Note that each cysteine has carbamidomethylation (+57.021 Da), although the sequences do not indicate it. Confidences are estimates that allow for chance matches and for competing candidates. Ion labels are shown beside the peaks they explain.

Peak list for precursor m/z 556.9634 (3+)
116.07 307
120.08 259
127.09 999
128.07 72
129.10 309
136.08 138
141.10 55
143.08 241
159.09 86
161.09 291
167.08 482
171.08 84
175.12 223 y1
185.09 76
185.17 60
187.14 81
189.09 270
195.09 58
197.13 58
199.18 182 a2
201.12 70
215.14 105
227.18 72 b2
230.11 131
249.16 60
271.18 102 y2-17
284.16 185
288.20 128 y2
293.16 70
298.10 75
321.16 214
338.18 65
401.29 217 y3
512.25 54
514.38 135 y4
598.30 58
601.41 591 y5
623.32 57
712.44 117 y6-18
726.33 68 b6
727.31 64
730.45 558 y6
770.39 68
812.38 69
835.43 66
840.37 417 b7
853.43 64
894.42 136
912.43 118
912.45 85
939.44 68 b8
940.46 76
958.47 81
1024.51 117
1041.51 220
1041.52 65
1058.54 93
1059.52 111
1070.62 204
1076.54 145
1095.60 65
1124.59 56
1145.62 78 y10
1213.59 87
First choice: IICHSDNVESLLIR
Confidence: confident, 99%
Modified residues: only the fixed ones | Elemental formula: C71H121N21O23S | Monoisotopic mass: 1667.8665 Da | Mass error: +1.1 ppm | Cleavages seen: 10 of 13 | Protein match: Glycosyltransferase (HWQ14_12985, A0A7H8UFG2) | Protein positions: 106-119 | Organism: Enterobacter cloacae | Precursor neutral mass: 1667.868 Da | Order taken from the database: C3-H4, S5-D6

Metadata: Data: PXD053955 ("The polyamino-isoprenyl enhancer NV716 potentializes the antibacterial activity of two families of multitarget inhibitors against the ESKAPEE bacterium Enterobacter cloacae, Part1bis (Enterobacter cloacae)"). The sample analysed here came from Enterobacter cloacae. Recorded for this sample: strain: ATCC 23355; material: cell lysate; extract: streptavidin enrichment of click-labelled proteins. Proteins were proteolysed with trypsin. The spectra were recorded on Q Exactive Plus. Where isotope peaks gave a fragment's charge, it was converted to its singly charged m/z.